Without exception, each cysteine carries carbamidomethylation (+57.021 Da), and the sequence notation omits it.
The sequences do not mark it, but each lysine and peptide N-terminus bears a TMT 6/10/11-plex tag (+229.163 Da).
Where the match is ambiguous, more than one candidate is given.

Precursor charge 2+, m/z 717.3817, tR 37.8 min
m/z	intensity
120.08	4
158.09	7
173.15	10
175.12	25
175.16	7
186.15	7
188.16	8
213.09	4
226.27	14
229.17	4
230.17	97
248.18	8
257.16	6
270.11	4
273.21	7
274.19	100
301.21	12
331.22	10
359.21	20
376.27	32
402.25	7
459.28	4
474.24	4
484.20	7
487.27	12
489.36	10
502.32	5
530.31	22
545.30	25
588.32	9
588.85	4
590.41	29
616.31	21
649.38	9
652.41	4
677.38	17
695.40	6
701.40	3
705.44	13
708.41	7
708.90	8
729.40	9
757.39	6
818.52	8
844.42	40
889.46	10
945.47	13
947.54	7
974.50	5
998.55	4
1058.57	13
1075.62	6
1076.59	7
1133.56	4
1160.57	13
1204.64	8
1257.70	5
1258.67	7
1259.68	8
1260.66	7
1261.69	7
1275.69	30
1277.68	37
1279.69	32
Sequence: ATQFPDGVDVR (0.99)
Modified residues: only the fixed ones | Calculated monoisotopic mass: 1432.7513 Da | Bonds covered: 7 of 10 | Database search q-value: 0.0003 | Protein match: Lysosomal phospholipase A and acyltransferase (PLA2G15, Q8NCC3) | Organism: Homo sapiens
Labelled peaks:
120.08	imm(F)
158.09	y1-NH3
175.12	y1
230.17	tag ion
257.16	y2-NH3
270.11	internal-PDG
273.21	a1
274.19	y2
301.21	b1
402.25	b2
502.32	a3
530.31	b3
545.30	y5
649.38	a4
677.38	b4
757.39	y7
889.46	b6
1133.56	y10
1160.57	b9

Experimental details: The biological material was derived from Homo sapiens. Cell pellets lysed in SDT buffer, FASP trypsin digestion, TMT 6-plex labelling, high-pH reverse-phase fractionation, nanoLC C18 separation, Orbitrap data-dependent top10 HCD acquisition in positive mode. The sample: strain: SaOS-2; material: osteosarcoma cells; tmt mix: MST4 overexpression and empty vector control, three replicates each. The digesting enzyme was trypsin. Instrument: Orbitrap Fusion, HCD.